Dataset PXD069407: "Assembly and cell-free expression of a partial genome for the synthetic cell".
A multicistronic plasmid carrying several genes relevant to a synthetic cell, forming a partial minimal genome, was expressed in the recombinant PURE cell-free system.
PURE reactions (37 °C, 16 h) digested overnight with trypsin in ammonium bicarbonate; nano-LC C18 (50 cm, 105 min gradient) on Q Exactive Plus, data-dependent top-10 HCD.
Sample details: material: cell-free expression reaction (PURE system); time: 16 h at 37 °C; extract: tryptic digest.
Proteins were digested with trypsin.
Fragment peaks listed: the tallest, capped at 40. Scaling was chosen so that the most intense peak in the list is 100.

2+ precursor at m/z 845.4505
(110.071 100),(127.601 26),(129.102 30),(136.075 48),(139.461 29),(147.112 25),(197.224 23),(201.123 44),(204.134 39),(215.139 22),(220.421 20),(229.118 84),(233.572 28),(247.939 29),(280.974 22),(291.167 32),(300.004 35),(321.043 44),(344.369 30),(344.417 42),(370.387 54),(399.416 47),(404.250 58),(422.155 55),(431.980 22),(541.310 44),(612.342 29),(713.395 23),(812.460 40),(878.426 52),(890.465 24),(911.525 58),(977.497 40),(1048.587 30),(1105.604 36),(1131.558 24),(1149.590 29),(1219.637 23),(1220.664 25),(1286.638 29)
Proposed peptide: VELENGHVVTAHISGK - high, 99%
Chemical formula: C73H120N22O24
Calculated monoisotopic mass: 1688.8846 Da
Mass error: +1.1 ppm
Intensity explained: 58%
Cleavages seen: 13 of 15
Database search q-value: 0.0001
Source protein: Translation initiation factor IF-1 (infA, P69224)
Location: 24-39
What each peak is:
imm H 110.071
y1-H2O 129.102
y1 147.112
a2 201.123
y2 204.134
b2 229.118
y3 291.167
y4 404.250
y5 541.310
y6 612.342
y7 713.395
y8 812.460
b8 878.426
y9 911.525
b9 977.497
y10 1048.587
y11 1105.604
b11-H2O 1131.558
b11 1149.590
y12 1219.637
b12 1286.638